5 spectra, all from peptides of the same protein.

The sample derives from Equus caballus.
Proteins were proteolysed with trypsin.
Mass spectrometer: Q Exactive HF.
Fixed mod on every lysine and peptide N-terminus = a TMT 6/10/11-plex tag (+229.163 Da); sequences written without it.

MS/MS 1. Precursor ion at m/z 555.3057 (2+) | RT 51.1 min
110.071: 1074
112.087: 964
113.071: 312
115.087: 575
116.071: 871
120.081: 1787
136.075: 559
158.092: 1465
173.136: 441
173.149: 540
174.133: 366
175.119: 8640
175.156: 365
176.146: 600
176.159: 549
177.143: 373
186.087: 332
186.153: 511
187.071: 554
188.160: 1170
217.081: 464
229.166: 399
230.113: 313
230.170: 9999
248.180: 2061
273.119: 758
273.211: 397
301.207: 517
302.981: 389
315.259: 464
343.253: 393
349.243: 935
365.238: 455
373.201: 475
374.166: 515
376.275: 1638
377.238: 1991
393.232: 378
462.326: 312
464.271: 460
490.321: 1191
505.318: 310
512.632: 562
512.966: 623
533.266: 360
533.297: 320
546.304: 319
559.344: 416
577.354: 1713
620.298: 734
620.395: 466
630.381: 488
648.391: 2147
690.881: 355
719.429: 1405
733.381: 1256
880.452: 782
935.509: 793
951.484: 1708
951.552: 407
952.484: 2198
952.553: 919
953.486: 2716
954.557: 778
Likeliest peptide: FLSAATDR
Estimated probability: 99%
Marked peaks:
- 230.17: cleaved tag
- 175.12: y(1)
- 648.39: b(4)
- 377.24: b(1)
- 120.08: imm. F
- 577.35: b(3)
- 158.09: y(1)-NH3
- 719.43: b(5)
- 733.38: y(7)
- 490.32: b(2)
- 112.09: imm. R-NH3
- 349.24: a(1)
- 935.51: b(7)
- 273.12: y(2)-NH3
- 620.30: y(6)
- 374.17: y(3)-NH3
- 630.38: b(4)-H2O
- 620.40: a(4)
- 559.34: b(3)-H2O
- 533.27: y(5)
- 546.30: prec-H2O^2
- 230.11: internal SAA
- 462.33: a(2)

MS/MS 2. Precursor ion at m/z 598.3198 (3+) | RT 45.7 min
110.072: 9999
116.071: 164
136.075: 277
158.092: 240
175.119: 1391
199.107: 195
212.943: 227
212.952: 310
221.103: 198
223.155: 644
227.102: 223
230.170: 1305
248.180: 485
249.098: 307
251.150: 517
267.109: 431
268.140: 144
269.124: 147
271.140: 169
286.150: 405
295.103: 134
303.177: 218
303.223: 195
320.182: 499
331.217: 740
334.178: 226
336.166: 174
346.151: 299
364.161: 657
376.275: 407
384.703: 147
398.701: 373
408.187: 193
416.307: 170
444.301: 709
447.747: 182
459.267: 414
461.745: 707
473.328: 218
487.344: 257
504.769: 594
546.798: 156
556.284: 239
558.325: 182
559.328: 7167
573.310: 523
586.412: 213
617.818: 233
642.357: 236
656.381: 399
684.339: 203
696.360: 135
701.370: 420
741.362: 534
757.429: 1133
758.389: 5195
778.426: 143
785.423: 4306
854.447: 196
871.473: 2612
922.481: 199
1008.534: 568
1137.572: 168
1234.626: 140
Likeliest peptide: TLDPEHLGQNGVQR
Estimated probability: 99%
Marked peaks:
- 110.07: imm. H
- 559.33: b(3)
- 758.39: y(7)
- 785.42: b(5)
- 871.47: y(8)
- 175.12: y(1)
- 230.17: cleaved tag
- 757.43: a(5)
- 331.22: b(1)
- 444.30: b(2)
- 461.75: b(6)^2
- 364.16: internal PEH
- 223.16: internal HL-CO
- 504.77: y(9)^2
- 1008.53: y(9)
- 741.36: y(7)-NH3
- 573.31: y(5)
- 251.15: internal HL
- 267.11: internal EH
- 701.37: y(6)
- 459.27: y(4)
- 286.15: y(2)-NH3
- 656.38: b(4)
- 249.10: internal EH-H2O
- 346.15: internal PEH-H2O
- 158.09: y(1)-NH3
- 556.28: y(5)-NH3
- 617.82: y(11)^2
- 227.10: internal PE
- 303.18: y(2)
- 684.34: y(6)-NH3
- 922.48: b(6)
- 854.45: y(8)-NH3
- 199.11: internal PE-CO
- 303.22: a(1)
- 416.31: a(2)
- 271.14: internal NGV
- 1137.57: y(10)
- 546.80: b(8)^2
- 1234.63: y(11)
- 696.36: b(11)^2

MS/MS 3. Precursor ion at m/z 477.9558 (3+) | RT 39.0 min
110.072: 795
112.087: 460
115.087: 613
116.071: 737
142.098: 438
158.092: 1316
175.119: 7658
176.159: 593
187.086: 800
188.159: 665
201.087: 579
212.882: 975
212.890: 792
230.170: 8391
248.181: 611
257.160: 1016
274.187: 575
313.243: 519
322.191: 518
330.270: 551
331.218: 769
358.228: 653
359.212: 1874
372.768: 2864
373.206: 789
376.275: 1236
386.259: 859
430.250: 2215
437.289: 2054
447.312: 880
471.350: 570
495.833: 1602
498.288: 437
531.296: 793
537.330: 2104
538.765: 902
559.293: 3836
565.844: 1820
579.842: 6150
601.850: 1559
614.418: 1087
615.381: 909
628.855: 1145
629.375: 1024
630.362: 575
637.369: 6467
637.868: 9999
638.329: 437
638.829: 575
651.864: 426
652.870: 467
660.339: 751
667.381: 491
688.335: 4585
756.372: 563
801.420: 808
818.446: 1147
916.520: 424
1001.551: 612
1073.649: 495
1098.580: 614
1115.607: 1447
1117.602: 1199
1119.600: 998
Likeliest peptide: EAEELKVR
Estimated probability: 99%
Marked peaks:
- 230.17: cleaved tag
- 175.12: y(1)
- 579.84: b(6)^2
- 688.34: b(4)
- 559.29: b(3)
- 372.77: y(4)^2
- 430.25: b(2)
- 537.33: y(7)^2
- 437.29: y(5)^2
- 359.21: b(1)
- 158.09: y(1)-NH3
- 614.42: y(3)-NH3
- 629.38: b(7)^2
- 257.16: y(2)-NH3
- 801.42: b(5)
- 531.30: a(3)
- 331.22: a(1)
- 660.34: a(4)
- 201.09: internal AE
- 274.19: y(2)
- 471.35: internal LK
- 1073.65: y(7)
- 112.09: imm. R-NH3

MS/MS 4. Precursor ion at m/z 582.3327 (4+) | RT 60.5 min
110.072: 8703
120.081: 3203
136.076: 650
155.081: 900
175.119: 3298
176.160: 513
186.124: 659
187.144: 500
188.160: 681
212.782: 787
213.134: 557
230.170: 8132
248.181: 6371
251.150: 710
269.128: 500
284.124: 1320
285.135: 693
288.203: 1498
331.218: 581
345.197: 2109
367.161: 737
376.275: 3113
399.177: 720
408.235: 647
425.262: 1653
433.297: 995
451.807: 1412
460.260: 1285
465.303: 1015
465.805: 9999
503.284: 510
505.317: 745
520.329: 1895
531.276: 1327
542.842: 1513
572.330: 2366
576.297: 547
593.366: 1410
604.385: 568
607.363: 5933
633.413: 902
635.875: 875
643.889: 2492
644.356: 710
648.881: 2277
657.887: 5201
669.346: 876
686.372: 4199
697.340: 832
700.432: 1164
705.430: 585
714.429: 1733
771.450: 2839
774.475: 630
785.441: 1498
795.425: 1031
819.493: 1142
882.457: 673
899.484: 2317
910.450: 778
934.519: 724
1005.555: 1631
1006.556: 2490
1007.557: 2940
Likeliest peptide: TELKPGETLNVNFHLR
Estimated probability: 99%
Marked peaks:
- 465.81: b(4)^2
- 110.07: imm. H
- 230.17: cleaved tag
- 607.36: b(7)^2
- 657.89: b(8)^2
- 686.37: y(5)
- 175.12: y(1)
- 120.08: imm. F
- 771.45: b(10)^2
- 572.33: y(4)
- 899.48: y(7)
- 648.88: b(8)-H2O^2
- 714.43: b(9)^2
- 425.26: y(3)
- 542.84: b(6)^2
- 288.20: y(2)
- 785.44: y(6)
- 284.12: internal PGE
- 460.26: b(2)
- 155.08: internal PG
- 669.35: y(5)-NH3
- 399.18: internal NFH
- 251.15: internal HL
- 285.14: internal FH
- 882.46: y(7)-NH3
- 408.24: y(3)-NH3
- 705.43: b(9)-H2O^2
- 331.22: b(1)
- 213.13: y(3)^2

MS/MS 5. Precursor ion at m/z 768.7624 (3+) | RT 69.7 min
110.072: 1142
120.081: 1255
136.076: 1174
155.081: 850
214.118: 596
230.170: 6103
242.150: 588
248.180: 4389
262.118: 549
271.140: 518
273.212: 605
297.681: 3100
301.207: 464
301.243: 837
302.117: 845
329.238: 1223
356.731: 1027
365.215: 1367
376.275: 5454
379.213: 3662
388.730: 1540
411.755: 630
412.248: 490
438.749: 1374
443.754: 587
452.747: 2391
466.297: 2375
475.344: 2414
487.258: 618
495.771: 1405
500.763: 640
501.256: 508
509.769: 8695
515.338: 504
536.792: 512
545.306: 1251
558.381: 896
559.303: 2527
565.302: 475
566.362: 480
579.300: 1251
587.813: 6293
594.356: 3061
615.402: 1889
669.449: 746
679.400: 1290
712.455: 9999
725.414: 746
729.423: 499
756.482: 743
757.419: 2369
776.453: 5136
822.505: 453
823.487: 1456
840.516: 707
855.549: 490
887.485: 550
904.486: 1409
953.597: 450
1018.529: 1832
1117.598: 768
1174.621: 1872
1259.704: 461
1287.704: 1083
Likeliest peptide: VHQYFNVGLIQPGM[Oxidation]VK
Estimated probability: 99%
Marked peaks:
- 712.46: y(5)-CH4SO
- 509.77: b(6)^2
- 587.81: b(8)^2
- 230.17: cleaved tag
- 376.28: y(1)
- 776.45: y(5)
- 379.21: b(4)^2
- 297.68: b(3)^2
- 594.36: b(3)
- 559.30: b(7)^2
- 475.34: y(2)
- 452.75: b(5)^2
- 466.30: b(2)
- 757.42: b(4)
- 615.40: y(4)-CH4SO
- 1174.62: b(8)
- 1018.53: b(6)
- 388.73: y(5)^2
- 904.49: b(5)
- 679.40: y(4)
- 120.08: imm. F
- 579.30: b(8)-NH3^2
- 329.24: b(1)
- 136.08: imm. Y
- 110.07: imm. H
- 1287.70: b(9)
- 356.73: y(5)-CH4SO^2
- 558.38: y(3)-CH4SO
- 155.08: internal PG
- 302.12: internal PGM[Oxidation]
- 301.24: a(1)
- 1117.60: b(7)
- 840.52: y(6)-CH4SO
- 500.76: b(6)-H2O^2
- 214.12: internal NV
- 242.15: internal IQ
- 887.49: y(6)-NH3
- 262.12: internal FN
- 271.14: internal NVG
- 501.26: b(6)-NH3^2
- 729.42: a(4)
- 566.36: a(3)
- 1259.70: a(9)
- 953.60: y(7)-CH4SO

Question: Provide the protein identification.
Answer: Complement C3 (C3, A0A9L0RG95).